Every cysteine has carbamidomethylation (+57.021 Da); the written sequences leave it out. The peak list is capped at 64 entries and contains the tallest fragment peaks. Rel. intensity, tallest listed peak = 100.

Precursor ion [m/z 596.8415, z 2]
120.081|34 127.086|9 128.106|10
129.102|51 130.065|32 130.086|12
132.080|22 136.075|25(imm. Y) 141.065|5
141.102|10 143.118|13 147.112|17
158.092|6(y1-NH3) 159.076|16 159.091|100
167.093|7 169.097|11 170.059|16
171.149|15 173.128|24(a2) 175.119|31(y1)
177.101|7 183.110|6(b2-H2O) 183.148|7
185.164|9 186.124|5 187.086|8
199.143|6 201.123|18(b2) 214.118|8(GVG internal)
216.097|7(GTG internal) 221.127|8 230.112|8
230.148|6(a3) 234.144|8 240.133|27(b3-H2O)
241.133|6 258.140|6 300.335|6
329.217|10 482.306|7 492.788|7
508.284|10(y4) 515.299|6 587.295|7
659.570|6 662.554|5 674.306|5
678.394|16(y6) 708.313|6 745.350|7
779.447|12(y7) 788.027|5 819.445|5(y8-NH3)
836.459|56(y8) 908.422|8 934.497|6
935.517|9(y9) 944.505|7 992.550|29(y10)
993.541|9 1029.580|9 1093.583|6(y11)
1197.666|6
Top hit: VTGVGTGIYLGR
Estimated confidence: highly likely
Alternative assignments: none in contention
Chemical formula: C53H89N15O16
Precursor error: +6.1 ppm
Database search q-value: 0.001
Neutral mass: 1191.668 Da

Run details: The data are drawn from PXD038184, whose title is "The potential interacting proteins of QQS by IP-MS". Source organism: Arabidopsis thaliana. Recorded for this sample: material: anthers; time: flower stage 12-15; extract: immunoprecipitate. Digestion of the proteins employed trypsin. Setup: LTQ, HCD.